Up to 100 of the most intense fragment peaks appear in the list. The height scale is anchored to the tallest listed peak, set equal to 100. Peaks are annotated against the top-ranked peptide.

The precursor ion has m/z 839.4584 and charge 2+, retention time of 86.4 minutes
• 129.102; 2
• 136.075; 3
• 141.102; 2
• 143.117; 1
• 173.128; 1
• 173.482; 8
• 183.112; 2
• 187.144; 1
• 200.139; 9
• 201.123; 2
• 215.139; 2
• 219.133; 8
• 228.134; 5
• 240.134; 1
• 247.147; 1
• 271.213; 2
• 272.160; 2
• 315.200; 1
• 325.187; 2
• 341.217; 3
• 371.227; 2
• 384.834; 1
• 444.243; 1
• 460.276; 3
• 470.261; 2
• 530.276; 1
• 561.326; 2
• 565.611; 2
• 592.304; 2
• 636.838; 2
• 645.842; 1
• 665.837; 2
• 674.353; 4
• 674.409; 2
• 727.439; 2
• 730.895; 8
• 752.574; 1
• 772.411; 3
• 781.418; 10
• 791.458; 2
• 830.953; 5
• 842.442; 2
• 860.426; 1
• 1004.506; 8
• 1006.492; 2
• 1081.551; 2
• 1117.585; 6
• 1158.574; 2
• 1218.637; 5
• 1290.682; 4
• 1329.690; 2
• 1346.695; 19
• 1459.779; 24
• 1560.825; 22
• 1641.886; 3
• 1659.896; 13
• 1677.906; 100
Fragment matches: 219.13 = y2; 460.28 = y5; 561.33 = y6; 674.41 = y7; 228.13 = b2; 341.22 = b3; 470.26 = b4; 1004.51 = b8; 1117.59 = b9; 1218.64 = b10; 1346.70 = b12; 1459.78 = b13; 1560.83 = b14; 201.12 = y2-H2O; 371.23 = y4-H2O; 772.41 = b14-NH3++; 200.14 = a2; 1677.91 = precursor; 187.14 = LT-CO internal; 215.14 = LT internal; 272.16 = GLT internal; 136.08 = immonium Y
Sequences that fit:
1) NLLEKENYLTAGLTV (0.99)
Modified residues: none
Chemical formula: C75H124N18O25
Explained intensity: 70%
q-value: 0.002
Source protein: Plakophilin-2 (PKP2, Q99959)
Location: 254-268
Neutral mass: 1676.902 Da
Order not fixed by the main ion series: N1-L2, K5-Y8, A11-G12

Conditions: Species sampled: Homo sapiens. Conditions of this sample: run type: fraction series; strain: SK-N-MC expressing HLA-A*02:01; material: cells; health: Ewing sarcoma; treatment: untreated; extract: HLA class I peptides (bb7.2 immunoprecipitation); fraction: 2. Measurement was carried out with no protease digestion. The instrument used was Orbitrap Fusion.